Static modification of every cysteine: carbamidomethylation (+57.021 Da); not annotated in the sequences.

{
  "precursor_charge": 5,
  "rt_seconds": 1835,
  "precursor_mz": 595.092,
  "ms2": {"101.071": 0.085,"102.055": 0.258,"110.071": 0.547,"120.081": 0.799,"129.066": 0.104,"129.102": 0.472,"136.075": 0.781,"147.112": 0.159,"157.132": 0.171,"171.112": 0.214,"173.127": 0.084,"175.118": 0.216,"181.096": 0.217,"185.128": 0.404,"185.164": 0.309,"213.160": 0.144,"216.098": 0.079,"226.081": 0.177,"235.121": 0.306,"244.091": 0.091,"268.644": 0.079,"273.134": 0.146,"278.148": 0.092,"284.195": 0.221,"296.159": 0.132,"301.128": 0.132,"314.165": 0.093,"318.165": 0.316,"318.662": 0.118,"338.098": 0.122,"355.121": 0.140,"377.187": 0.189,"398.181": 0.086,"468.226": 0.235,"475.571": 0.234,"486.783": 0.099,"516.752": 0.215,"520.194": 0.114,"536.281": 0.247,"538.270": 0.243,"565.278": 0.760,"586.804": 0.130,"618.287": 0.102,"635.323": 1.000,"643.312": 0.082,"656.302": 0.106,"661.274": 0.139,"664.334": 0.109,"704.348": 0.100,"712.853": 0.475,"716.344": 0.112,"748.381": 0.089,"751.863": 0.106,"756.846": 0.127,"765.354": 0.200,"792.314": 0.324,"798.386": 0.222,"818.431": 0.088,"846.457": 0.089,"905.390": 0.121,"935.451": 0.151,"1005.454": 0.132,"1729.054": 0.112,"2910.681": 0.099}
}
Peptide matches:
1) ENEEDLKDKLDFAPPTPPHYPPHER (probable)
Molecular formula: C133H195N35O43; Calculated monoisotopic mass: 2970.4148 Da; Intensity explained: 59%; Backbone bonds with an ion: 10 of 24; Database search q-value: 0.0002; Protein match: Dynein axonemal assembly factor 5 (DNAAF5, Q86Y56); Location: 319-343; Neutral mass: 2970.424 Da; Order taken from the database: E1-N2, E3-A13, P15-T16, P22-E24
Assigned peaks:
102.055 a1
110.071 imm. H
120.081 imm. F
136.075 imm. Y
175.118 y1
216.098 a2
226.081 b2-18
244.091 b2
273.134 int. HY-28
278.148 int. PPT-18
296.159 int. PPT
301.128 int. HY
318.165 y5^2
355.121 b3-18
377.187 y9^3
398.181 int. PHY
468.226 y7^2
475.571 y12^3
516.752 y8^2
538.270 y4
565.278 y9^2
635.323 y5
656.302 b11-18^2
664.334 y11^2
704.348 y12-17^2
712.853 y12^2
765.354 b13-18^2
798.386 y6
935.451 y7

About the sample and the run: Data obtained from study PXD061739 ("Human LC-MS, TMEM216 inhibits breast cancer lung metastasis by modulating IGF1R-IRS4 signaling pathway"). Species sampled: Homo sapiens. Experimental condition: strain: 293FT; material: cells; genotype: Flag-TMEM216 expression; treatment: Flag pull-down, bait TMEM216; extract: anti-Flag affinity eluate, SDS-PAGE gel band. The proteins underwent trypsin digestion. These are HCD spectra acquired on Q Exactive.